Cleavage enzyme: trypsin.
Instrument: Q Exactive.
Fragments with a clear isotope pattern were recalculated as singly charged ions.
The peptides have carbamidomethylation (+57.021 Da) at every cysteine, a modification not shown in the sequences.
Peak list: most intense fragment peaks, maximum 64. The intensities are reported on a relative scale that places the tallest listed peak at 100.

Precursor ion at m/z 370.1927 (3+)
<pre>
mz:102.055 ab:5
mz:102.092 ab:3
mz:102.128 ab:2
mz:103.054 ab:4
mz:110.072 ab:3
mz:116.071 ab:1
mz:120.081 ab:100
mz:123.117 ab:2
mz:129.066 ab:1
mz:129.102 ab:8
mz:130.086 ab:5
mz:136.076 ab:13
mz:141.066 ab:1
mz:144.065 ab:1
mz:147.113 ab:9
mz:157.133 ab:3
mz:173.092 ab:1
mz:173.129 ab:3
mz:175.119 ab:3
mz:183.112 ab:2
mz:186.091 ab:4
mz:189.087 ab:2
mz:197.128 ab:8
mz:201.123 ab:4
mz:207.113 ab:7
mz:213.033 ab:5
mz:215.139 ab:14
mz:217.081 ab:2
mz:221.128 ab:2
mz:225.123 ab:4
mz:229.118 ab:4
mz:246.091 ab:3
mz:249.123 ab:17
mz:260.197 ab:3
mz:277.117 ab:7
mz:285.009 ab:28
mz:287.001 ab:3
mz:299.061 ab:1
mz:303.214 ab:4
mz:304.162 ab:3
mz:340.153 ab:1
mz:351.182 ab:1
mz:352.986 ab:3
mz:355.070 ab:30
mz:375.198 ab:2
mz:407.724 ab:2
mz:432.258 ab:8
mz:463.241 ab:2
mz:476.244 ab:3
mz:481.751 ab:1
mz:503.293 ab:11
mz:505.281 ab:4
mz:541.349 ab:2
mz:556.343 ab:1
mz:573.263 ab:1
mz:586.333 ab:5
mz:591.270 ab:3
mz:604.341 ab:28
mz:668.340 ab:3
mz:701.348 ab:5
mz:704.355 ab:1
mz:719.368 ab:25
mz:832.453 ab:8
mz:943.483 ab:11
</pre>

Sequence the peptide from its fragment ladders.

In neutral form, the 3+ precursor at m/z 370.1927 has a mass of 1107.556 Da.

y series (read from the C-terminus; start 19.018, water plus a proton):
y1 147.113: +128.095 = K
y2 303.214: +156.101 = R
y3 432.258: +129.044 = E
y4 503.293: +71.035 = A
y5 604.341: +101.048 = T
y6 719.368: +115.027 = D
y7 832.453: +113.085 = L/I
MH+ - last y ion: 276.11 = tentatively E + F, order unknown

Reading, N- to C-terminus: {276.11}LDTAERK (unresolved stretches are given as masses). L = Leu or Ile.

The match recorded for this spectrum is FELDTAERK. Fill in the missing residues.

The gap of 276.11 is FE, calculated 276.111.
The peptide's calculated mass is 1107.556 Da.

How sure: 99%
Ion assignments: 102.06 [imm. E]; 120.08 [imm. F]; 129.10 [y1-H2O]; 130.09 [y1-NH3]; 147.11 [y1]; 173.09 [int TA]; 189.09 [int DT-CO]; 201.12 [int LD-CO]; 217.08 [int DT]; 229.12 [int LD]; 249.12 [a2]; 277.12 [b2]; 303.21 [y2]; 351.18 [y6-H2O++]; 407.72 [y7-H2O++]; 432.26 [y3]; 503.29 [y4]; 586.33 [y5-H2O]; 604.34 [y5]; 719.37 [y6]; 832.45 [y7]; 943.48 [y8-H2O]